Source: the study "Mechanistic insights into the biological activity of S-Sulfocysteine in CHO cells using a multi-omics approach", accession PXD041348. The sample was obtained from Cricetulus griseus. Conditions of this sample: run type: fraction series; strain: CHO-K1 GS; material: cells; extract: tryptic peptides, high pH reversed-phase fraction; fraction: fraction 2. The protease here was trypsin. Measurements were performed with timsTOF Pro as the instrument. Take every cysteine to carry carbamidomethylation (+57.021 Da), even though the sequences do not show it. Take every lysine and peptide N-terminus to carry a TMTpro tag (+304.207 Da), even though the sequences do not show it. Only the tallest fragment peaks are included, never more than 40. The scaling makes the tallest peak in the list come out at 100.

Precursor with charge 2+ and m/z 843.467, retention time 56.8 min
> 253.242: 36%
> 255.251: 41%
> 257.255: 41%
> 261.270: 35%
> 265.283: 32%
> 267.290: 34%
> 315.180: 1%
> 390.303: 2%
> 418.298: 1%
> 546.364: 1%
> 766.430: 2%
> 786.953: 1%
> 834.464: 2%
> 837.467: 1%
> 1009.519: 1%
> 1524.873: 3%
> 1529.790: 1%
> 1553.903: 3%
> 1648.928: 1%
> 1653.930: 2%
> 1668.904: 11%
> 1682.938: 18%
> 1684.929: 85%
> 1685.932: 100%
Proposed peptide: LQSESASGGKN
P(correct): 85%
Other contenders: something unlisted [15%]
Modified residues: only the fixed ones | Elemental formula: C58[13C]14H122N16[15N]4O25 | Calculated mass: 1684.9241 Da | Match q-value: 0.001 | Measured neutral mass: 1684.919 Da | Specificity: one end was not made by the enzyme
Fragment ions:
* 766.430 = y5
* 837.467 = y6
* 418.298 = b1
* 546.364 = b2
* 1553.903 = b10
* 390.303 = a1
* 834.464 = p-H2O²⁺
* 1685.932 = p